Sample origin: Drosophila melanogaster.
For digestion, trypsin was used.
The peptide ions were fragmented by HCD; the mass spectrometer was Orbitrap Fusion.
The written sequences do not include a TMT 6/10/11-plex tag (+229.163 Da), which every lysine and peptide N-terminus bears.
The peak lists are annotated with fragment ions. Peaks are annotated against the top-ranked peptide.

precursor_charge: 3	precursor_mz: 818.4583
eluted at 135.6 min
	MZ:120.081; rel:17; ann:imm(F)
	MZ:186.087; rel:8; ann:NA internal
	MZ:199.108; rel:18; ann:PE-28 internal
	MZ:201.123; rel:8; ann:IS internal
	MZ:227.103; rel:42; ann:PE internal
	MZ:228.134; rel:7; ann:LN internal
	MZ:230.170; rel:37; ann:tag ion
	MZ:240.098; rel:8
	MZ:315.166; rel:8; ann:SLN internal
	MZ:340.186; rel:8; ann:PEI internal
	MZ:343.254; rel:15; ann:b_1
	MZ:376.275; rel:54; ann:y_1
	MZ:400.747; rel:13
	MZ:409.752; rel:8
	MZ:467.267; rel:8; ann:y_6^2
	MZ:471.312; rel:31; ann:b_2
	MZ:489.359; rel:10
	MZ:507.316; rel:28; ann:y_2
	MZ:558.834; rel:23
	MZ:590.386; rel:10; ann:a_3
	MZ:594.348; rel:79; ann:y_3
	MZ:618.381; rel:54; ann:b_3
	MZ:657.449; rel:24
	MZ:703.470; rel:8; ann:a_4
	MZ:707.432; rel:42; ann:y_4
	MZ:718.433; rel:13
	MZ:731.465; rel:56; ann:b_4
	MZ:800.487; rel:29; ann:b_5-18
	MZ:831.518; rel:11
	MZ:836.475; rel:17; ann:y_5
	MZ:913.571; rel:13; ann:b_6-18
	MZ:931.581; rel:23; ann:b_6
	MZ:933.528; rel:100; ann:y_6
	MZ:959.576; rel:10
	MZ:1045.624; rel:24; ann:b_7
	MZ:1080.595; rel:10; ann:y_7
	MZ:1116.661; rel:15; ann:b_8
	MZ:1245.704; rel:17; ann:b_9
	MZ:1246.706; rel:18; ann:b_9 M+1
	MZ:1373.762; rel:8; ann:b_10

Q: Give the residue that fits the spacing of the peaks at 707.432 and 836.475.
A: The residue matching the gap of 129.043 is glutamate (E), residue mass 129.043.

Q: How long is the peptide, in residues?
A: It contains 17 residues.

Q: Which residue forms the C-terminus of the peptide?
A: That is lysine (K).

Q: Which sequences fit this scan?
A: LQFISLNAEQFPEISMK [99%]